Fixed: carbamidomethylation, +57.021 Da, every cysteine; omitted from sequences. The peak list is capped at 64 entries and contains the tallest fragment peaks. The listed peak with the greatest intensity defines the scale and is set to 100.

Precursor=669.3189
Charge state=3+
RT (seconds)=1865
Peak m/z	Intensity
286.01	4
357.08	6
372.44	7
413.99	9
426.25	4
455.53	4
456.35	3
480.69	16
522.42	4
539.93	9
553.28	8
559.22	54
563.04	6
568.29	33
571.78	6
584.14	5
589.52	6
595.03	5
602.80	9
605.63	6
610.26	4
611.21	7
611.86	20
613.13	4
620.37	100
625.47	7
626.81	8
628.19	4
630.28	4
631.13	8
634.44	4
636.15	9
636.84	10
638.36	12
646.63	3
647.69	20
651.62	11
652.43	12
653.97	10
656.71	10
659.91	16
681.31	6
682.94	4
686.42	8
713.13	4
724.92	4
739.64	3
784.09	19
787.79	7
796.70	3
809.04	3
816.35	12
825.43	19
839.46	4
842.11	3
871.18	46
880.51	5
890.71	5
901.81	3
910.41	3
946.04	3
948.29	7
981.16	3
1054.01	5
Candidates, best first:
1. [Carbamyl]-AGGGAGGGGGAASGPAAGTPSAPGPR, highly likely
Mods: carbamylation on the N-terminus | Formula: C80H128N30O31 | Monoisotopic mass: 2004.9362 Da | Intensity explained: 44% | Bond coverage: 10 of 25 | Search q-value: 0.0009 | Source protein: Y box protein 2 (Ybx2, B2RUF0) | Residues: 40-65
Identified fragments: 559.22 -> y13-H2O++, 871.18 -> b13+, 568.29 -> y13++, 611.86 -> y14++, 647.69 -> y15++, 825.43 -> y21++, 784.09 -> b12+, 638.36 -> y15-H2O++, 816.35 -> y21-H2O++, 413.99 -> b6+, 602.80 -> y14-H2O++, 539.93 -> y12++ or b16-H2O++, 681.31 -> y7+, 357.08 -> b5+, 713.13 -> b11+, 682.94 -> y16++, 286.01 -> b4+, 426.25 -> y4+, 910.41 -> y10+

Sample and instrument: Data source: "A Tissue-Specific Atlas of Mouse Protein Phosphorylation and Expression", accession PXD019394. organism=Mus musculus. Tissue protein extracts separated by SDS-PAGE (65 µg), gel slices digested in-gel with trypsin; phosphopeptides enriched by SCX fractionation and IMAC; LC-MS/MS on LTQ-Velos-Orbitrap. The protease used was trypsin. Spectra were acquired by CID fragmentation. Fragment m/z values are accurate only to about 0.5.